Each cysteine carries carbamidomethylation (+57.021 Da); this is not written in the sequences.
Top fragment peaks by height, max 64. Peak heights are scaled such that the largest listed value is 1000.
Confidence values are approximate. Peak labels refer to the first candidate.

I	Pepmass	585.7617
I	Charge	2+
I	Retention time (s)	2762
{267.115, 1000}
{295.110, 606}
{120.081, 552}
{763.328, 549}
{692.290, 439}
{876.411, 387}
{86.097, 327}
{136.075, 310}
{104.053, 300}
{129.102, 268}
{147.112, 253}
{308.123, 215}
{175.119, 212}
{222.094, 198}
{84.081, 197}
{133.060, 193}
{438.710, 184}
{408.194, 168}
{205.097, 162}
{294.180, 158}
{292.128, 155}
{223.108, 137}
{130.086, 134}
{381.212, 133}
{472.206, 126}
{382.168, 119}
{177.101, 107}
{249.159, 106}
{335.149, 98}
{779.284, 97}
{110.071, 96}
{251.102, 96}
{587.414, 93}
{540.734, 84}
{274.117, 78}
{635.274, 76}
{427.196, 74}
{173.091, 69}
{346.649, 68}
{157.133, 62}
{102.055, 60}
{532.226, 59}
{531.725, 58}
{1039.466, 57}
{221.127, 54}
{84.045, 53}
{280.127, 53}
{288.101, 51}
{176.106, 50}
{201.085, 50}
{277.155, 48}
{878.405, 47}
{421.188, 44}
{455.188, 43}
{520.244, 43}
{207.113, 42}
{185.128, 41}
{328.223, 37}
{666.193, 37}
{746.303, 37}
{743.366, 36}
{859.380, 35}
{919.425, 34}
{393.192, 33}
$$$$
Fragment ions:
  175.12 y1 +R
  335.15 y2 +C
  472.21 y3 +H
  635.27 y4 +Y
  692.29 y5 +G
  346.65 y5^2
  763.33 y6 +A
  382.17 y6^2
  876.41 y7 +L
  438.71 y7^2
  1039.47 y8 +Y
  520.24 y8^2
  295.11 b2 +MY
  408.19 b3 +L
  746.30 y6-17
  859.38 y7-17
  267.12 a2
  157.13 internal-LA-28
  185.13 internal-LA
  249.16 internal-YL-28
  277.16 internal-YL
  292.13 internal-AGY
  86.10 imm(L/I)
  104.05 imm(M)
  110.07 imm(H)
  136.08 imm(Y)
Possible identities:
- MYLAGYHCR 99%
Modifications: only the fixed ones
Calculated monoisotopic mass: 1169.5110 Da
Error: -1.9 ppm
Bond coverage: 8 of 8
Protein's organism: Homo sapiens
Neutral mass: 1169.509 Da

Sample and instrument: This one is from Homo sapiens. Sample details: strain: K562; treatment: none (nuclear proteome); extract: nuclear extract, FASP digest; method: label-free, SAX fractionation; fraction: SAX pH 8. Fragmentation: HCD.